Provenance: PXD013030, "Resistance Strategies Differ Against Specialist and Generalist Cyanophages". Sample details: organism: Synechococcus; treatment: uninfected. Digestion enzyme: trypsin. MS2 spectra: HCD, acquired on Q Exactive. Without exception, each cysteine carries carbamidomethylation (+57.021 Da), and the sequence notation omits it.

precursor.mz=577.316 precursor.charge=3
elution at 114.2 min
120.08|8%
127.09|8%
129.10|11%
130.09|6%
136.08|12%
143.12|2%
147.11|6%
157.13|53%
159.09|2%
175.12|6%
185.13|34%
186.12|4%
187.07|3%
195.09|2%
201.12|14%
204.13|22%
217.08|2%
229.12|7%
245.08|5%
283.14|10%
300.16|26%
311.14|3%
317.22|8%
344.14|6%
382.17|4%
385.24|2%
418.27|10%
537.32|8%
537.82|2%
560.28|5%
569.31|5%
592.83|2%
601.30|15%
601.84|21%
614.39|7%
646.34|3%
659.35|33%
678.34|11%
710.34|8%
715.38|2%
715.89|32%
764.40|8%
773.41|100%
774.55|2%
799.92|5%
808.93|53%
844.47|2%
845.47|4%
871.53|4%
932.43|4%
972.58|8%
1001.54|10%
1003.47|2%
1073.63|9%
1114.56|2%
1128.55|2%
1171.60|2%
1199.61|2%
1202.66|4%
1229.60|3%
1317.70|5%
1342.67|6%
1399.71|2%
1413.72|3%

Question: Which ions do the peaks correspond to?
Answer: 129.10 (y1-H2O); 130.09 (y1-NH3); 147.11 (y1); 157.13 (a2); 185.13 (b2); 186.12 (y2-H2O); 187.07 (internal AD); 201.12 (y4-NH3(2+)); 204.13 (y2); 217.08 (internal DE-CO); 229.12 (internal DL); 245.08 (internal DE); 300.16 (b3); 317.22 (y3); 344.14 (internal DLD); 418.27 (y4); 537.32 (y10(2+)); 592.83 (y11-H2O(2+)); 601.84 (y11(2+)); 614.39 (y6); 659.35 (y12(2+)); 715.89 (y13(2+)); 764.40 (y14-H2O(2+)); 773.41 (y14(2+)); 799.92 (y15-H2O(2+)); 808.93 (y15(2+)); 871.53 (y8); 972.58 (y9); 1073.63 (y10); 1202.66 (y11); 1317.70 (y12); 1413.72 (b13)

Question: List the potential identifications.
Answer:
1. LADLDETTTRPVTLGK 99%

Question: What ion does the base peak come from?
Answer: At m/z 773.41 the ion is y14(2+), which denotes the last 14 residues (DLDETTTRPVTLGK), charge 2+.

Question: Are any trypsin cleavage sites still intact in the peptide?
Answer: Zero.